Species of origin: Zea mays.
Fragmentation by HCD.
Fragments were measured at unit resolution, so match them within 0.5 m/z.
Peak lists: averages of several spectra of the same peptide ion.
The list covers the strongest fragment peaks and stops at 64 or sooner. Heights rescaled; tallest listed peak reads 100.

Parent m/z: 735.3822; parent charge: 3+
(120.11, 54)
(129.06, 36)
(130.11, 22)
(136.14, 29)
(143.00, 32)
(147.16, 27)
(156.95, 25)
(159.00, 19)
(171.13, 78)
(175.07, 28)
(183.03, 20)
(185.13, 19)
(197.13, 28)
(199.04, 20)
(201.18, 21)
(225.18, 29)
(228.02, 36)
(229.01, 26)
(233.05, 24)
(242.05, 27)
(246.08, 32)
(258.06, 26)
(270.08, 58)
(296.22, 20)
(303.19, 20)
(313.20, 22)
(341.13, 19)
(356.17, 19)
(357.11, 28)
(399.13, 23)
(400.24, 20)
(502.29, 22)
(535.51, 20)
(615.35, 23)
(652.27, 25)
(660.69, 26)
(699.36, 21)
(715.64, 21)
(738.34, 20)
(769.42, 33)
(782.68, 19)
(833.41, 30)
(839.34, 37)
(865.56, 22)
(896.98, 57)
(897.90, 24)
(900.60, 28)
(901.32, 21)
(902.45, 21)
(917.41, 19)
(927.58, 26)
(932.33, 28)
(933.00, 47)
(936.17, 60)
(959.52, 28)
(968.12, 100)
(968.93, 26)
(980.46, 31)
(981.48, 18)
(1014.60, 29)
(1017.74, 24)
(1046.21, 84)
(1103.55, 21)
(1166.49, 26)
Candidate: LGVAADIFNHWFAM(+15.99)LQQVK (99%)
Elemental formula: C103H154N26O26S
Calculated mass: 2203.1248 Da
Order not shown by the fragments: I7-N9, A13-M14
What each peak is: 147.16 [y1], 246.08 [y2], 502.29 [y4], 615.35 [y5], 833.41 [y7], 980.46 [y8], 1166.49 [y9], 652.27 [y10++], 839.34 [y13++], 896.98 [y14++], 932.33 [y15++], 968.12 [y16++], 1017.74 [y17++], 1046.21 [y18++], 171.13 [b2], 270.08 [b3], 341.13 [b4], 901.32 [b9], 129.06 [y1-H2O], 228.02 [y2-H2O], 356.17 [y3-H2O], 769.42 [b8-H2O], 143.00 [a2], 242.05 [a3], 313.20 [a4], 120.11 [Imm-F], 159.00 [Imm-W], 981.48 [y8 iso1]